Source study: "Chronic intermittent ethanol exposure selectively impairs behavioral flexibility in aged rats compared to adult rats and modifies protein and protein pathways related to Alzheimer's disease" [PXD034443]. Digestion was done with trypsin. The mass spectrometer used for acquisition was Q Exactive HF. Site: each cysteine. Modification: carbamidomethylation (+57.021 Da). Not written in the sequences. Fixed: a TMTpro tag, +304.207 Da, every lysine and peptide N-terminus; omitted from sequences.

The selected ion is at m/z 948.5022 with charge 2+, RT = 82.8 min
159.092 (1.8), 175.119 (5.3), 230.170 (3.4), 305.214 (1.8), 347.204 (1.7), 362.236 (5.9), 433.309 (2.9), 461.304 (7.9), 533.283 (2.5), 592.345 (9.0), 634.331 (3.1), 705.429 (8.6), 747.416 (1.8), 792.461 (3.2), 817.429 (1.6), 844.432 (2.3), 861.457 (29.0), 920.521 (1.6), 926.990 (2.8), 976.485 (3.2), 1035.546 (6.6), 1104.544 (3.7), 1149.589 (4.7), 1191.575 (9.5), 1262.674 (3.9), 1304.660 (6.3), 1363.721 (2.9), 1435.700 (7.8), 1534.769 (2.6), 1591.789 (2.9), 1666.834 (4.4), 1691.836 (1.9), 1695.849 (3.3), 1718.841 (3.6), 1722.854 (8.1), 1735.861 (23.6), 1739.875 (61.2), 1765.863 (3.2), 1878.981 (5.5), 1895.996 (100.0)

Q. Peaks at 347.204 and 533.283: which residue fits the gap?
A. Between the peaks lies a gap of 186.079, matching tryptophan (W), for which the residue mass is 186.079.

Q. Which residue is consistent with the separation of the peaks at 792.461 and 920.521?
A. Spacing 128.060 -> glutamine (Q), residue mass 128.059.

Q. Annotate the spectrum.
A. y1 at 175.12, y3 at 347.20, y4 at 533.28, y5 at 634.33, y6 at 747.42, y7 at 861.46, y8 at 976.49, y9 at 1104.54, y10 at 1191.58, y11 at 1304.66, y12 at 1435.70, y13 at 1534.77, b1 at 362.24, b2 at 461.30, b3 at 592.35, b4 at 705.43, b5 at 792.46, b6 at 920.52, b7 at 1035.55, b8 at 1149.59, b9 at 1262.67, b10 at 1363.72, y7-NH3 at 844.43, a2 at 433.31, precursor at 1896.00, immonium W at 159.09, cleaved tag at 305.21

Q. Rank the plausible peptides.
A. GVMLSQDNITWTAR, probability 0.99

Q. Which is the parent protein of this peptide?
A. Long-chain-fatty-acid--CoA ligase ACSBG1 (Acsbg1, Q924N5), residues 288 to 301.